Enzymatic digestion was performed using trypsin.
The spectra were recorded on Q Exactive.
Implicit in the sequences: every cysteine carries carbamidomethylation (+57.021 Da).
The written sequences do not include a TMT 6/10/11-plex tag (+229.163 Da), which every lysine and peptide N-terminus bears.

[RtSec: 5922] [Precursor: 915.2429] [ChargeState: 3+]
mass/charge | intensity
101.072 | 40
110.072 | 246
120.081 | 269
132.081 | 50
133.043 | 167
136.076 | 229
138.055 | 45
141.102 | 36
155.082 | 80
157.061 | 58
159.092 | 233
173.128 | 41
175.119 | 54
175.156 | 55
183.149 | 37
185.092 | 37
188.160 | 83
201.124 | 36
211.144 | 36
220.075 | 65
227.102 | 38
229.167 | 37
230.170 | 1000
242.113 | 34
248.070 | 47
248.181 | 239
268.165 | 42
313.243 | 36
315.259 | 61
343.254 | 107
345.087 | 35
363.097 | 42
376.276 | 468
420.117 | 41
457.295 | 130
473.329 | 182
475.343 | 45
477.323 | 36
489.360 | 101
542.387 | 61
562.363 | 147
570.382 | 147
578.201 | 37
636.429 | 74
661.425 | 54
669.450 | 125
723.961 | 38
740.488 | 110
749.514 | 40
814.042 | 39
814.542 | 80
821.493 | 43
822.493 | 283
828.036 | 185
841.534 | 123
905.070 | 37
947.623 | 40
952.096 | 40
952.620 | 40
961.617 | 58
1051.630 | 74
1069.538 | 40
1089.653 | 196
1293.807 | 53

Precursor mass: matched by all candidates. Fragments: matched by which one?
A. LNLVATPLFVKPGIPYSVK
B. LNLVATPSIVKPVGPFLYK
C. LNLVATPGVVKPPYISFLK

Candidate A. How many b and y ions does each candidate match? 15 for A, 8 for B and 10 for C.

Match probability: 99%
Assigned peaks:
120.081,imm(F)
136.076,imm(Y)
155.082,internal-PG
183.149,internal-PL-CO
211.144,internal-PL
230.170,cleaved tag
268.165,internal-PGI
315.259,a1
343.254,b1
376.276,y1
457.295,b2
475.343,y2
542.387,a3
570.382,b3
669.450,b4
723.961,y9(2+)
740.488,b5
814.542,internal-PLFVK
822.493,y5
828.036,b11(2+)
841.534,b6
905.070,b13(2+)
952.096,y13(2+)
952.620,b14-H2O(2+)
961.617,b14(2+)
1089.653,y8